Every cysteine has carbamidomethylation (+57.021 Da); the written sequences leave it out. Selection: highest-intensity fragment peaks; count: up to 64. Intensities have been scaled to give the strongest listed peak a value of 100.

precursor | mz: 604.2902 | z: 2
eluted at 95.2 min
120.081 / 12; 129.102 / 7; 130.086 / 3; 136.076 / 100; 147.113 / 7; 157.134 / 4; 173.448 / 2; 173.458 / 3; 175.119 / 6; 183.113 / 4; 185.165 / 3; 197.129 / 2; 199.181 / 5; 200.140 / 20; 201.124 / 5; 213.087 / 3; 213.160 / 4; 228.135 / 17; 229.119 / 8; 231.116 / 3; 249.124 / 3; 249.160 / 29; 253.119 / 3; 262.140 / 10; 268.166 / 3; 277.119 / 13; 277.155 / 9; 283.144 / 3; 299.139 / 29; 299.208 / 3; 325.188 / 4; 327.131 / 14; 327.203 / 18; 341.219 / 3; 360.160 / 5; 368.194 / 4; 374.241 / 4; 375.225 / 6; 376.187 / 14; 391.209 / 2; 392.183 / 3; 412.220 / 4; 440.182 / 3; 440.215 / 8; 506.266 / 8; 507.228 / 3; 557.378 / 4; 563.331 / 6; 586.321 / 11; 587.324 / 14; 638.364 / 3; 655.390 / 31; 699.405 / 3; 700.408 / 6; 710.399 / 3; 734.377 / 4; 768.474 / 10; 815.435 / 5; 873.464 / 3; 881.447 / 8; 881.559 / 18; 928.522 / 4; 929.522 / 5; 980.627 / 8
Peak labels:
136.076  immonium Y
299.139  a2
376.187  internal FEV
327.131  b2
587.324  y5-H2O
120.081  immonium F
262.140  y2
506.266  y4
881.447  y7
147.113  y1
129.102  y1-H2O
375.225  y3
360.160  internal EVM
734.377  y6
507.228  internal FEVM
440.182  internal YFE
130.086  y1-NH3
Putative IDs:
  YYFEVMIDK - 99%
Modified residues: none; Error: +2.3 ppm; Intensity explained: 43%; Bonds covered: 6 of 8; From protein: Uncharacterized protein (HMPREF0397_0060, D5RA25); Organism: Fusobacterium nucleatum; Neutral mass: 1206.566 Da; Order not shown by the fragments: E4-V5

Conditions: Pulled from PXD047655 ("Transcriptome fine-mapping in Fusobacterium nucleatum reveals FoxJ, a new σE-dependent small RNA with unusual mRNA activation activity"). The sample material stems from Fusobacterium nucleatum subsp. nucleatum ATCC 23726. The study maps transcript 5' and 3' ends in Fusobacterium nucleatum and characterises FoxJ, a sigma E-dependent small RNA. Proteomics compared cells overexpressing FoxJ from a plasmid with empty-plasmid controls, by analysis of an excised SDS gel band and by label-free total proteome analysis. The sample: strain: ATCC 23726; material: cells; genome: NZ_CP028109.1. The enzyme used for digestion was trypsin. Acquired on Orbitrap Fusion with HCD.